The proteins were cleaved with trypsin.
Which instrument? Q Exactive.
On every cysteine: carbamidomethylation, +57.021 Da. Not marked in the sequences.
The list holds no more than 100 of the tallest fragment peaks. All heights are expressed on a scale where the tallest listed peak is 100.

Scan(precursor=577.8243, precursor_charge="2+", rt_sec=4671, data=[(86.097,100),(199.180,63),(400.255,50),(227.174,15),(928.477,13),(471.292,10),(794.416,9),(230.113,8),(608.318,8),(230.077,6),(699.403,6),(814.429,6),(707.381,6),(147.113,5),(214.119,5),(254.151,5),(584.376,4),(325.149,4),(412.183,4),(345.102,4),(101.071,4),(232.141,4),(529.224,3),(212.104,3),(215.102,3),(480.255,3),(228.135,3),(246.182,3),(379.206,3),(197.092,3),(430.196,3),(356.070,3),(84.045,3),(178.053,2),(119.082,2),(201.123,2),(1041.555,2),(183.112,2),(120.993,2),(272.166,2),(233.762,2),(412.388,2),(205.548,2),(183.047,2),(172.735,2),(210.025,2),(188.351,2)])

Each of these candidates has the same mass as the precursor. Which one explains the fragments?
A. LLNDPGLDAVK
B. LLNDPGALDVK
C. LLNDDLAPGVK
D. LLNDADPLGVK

Answer: C

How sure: confident
Fragment matches: imm(L/I) = 86.097 | a2 = 199.180 | y4 = 400.255 | b2 = 227.174 | y9 = 928.477 | y5 = 471.292 | internal ND = 230.077 | y7 = 699.403 | y8 = 814.429 | y1 = 147.113 | internal PGV = 254.151 | y6 = 584.376 | internal NDD = 345.102 | internal LN = 228.135 | y2 = 246.182 | y10 = 1041.555